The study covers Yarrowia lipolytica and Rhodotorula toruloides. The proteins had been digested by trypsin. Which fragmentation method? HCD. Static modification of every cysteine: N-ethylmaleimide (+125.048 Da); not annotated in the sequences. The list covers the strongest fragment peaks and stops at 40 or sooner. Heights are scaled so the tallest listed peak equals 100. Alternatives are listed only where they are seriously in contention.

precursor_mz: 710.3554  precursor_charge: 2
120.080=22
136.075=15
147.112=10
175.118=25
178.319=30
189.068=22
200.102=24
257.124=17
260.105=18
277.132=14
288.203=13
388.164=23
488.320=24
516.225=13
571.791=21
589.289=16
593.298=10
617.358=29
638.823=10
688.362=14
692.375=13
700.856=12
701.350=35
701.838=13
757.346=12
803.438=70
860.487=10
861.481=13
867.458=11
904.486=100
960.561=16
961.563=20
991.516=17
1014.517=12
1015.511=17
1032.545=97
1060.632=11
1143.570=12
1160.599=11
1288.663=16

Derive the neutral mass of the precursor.
1418.696 Da, from (m/z − 1.00728) × 2.

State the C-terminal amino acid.
That is arginine (R).

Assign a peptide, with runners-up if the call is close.
#1 MGAQQTWESLIR [99%]

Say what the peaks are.
y(1): 175.118
b(2): 189.068
int(AQ): 200.102
int(QQ): 257.124
b(3): 260.105
y(2): 288.203
b(4): 388.164
y(4): 488.320
b(5): 516.225
y(9)-H2O++: 571.791
y(5): 617.358
parent-H2O++: 701.350
parent-NH3++: 701.838
y(6): 803.438
y(7): 904.486
y(8)-NH3: 1015.511
y(8): 1032.545
y(9)-NH3: 1143.570
y(9): 1160.599
y(11): 1288.663